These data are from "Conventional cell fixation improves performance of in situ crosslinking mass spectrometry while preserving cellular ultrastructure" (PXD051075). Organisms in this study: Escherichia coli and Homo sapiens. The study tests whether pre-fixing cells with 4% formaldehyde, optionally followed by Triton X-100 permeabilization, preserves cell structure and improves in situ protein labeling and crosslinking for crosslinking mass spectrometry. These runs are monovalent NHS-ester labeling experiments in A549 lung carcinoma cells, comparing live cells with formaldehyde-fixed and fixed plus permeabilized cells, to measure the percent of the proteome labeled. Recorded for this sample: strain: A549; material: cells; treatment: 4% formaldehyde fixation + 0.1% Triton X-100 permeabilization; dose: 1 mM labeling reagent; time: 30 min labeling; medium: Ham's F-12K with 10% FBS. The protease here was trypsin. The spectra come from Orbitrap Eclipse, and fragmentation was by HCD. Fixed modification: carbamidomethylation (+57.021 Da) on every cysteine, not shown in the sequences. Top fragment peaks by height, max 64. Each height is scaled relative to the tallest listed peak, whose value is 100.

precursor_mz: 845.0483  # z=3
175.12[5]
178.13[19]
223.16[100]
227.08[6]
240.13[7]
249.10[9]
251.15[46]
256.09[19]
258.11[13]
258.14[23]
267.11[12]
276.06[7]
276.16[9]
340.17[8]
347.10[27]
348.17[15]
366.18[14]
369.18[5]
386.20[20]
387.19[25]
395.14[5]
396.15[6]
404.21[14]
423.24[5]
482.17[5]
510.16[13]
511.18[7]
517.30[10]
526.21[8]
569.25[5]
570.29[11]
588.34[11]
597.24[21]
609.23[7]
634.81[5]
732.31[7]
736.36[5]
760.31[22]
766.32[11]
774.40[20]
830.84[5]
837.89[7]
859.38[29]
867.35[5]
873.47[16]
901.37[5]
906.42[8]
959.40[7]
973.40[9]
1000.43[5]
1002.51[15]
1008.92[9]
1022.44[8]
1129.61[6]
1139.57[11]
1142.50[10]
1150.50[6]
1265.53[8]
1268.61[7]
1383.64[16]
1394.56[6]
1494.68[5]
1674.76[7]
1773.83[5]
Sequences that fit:
* HIDCAYVYQN(+0.98)EHEVGEAIQEK (almost certain)
Chemical formula: C109H161N29O39S; Mass error: +0.1 ppm; Explained intensity: 83%; Backbone bonds with an ion: 17 of 20; Measured neutral mass: 2532.123 Da
Peak assignments:
175.12[5] (unknown)
178.13[19] (unknown)
223.16[100] (a2)
227.08[6] (unknown)
240.13[7] (unknown)
249.10[9] (int. EH-H2O)
251.15[46] (b2)
256.09[19] (unknown)
258.11[13] (int. QE)
258.14[23] (y2-H2O)
267.11[12] (int. EH)
276.06[7] (int. DC)
276.16[9] (y2)
340.17[8] (unknown)
347.10[27] (int. DCA)
348.17[15] (b3-H2O)
366.18[14] (b3)
369.18[5] (unknown)
386.20[20] (y3-H2O)
387.19[25] (y3-NH3)
395.14[5] (int. CAY)
396.15[6] (int. EHE)
404.21[14] (y3)
423.24[5] (unknown)
482.17[5] (unknown)
510.16[13] (int. DCAY)
511.18[7] (int. N(+0.98)EHE)
517.30[10] (y4)
526.21[8] (b4)
569.25[5] (a5)
570.29[11] (y10++)
588.34[11] (y5)
597.24[21] (b5)
609.23[7] (unknown)
634.81[5] (y11++)
732.31[7] (a6)
736.36[5] (unknown)
760.31[22] (b6)
766.32[11] (b12++)
774.40[20] (y7)
830.84[5] (b13++)
837.89[7] (y14++)
859.38[29] (b7)
867.35[5] (unknown)
873.47[16] (y8)
901.37[5] (unknown)
906.42[8] (unknown)
959.40[7] (unknown)
973.40[9] (b16++)
1000.43[5] (unknown)
1002.51[15] (y9)
1008.92[9] (b17++)
1022.44[8] (b8)
1129.61[6] (unknown)
1139.57[11] (y10)
1142.50[10] (unknown)
1150.50[6] (b9)
1265.53[8] (b10)
1268.61[7] (y11)
1383.64[16] (y12)
1394.56[6] (b11)
1494.68[5] (y13-NH3)
1674.76[7] (y14)
1773.83[5] (y15)